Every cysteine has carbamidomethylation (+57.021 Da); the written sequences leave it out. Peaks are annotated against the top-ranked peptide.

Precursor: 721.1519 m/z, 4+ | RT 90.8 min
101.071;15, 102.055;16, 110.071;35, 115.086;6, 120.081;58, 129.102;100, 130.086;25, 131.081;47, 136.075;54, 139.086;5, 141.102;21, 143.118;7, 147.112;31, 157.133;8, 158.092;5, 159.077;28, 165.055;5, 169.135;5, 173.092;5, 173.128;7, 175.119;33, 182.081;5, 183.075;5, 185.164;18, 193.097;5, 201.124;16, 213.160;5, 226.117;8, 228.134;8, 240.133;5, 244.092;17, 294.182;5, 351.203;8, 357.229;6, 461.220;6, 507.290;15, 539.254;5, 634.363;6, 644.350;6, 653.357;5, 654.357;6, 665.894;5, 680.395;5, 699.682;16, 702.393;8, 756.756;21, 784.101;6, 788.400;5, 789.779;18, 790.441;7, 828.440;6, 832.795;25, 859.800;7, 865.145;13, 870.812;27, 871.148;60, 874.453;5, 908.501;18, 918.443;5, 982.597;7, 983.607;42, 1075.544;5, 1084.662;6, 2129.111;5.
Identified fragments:
147.11 y1 +K
294.18 y2 +F
351.20 y3 +G
507.29 y5 +GV
644.35 y6 +H
756.76 y19+++
789.78 y20+++ +V
832.80 y21+++ +E
870.81 y22+++ +N
653.36 y22++++
908.50 y23+++ +I
159.08 b2 +SA
129.10 y1-H2O
130.09 y1-NH3
131.08 a2
173.13 internal VT-CO
201.12 internal VT
228.13 internal IN
244.09 internal NE
102.06 immonium E
110.07 immonium H
120.08 immonium F
136.08 immonium Y
871.15 y22+++ isotope
Leading candidate: SAINEVVTREYTINIHKRIHGVGFK (90%)
Mods: none
Calculated monoisotopic mass: 2880.5722 Da
Error: +2.2 ppm
Share of listed intensity explained: 65%
Taxon: Homo sapiens
Measured neutral mass: 2880.578 Da

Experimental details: The material is from Homo sapiens. For digestion, trypsin was used. Tandem mass spectra were obtained by HCD.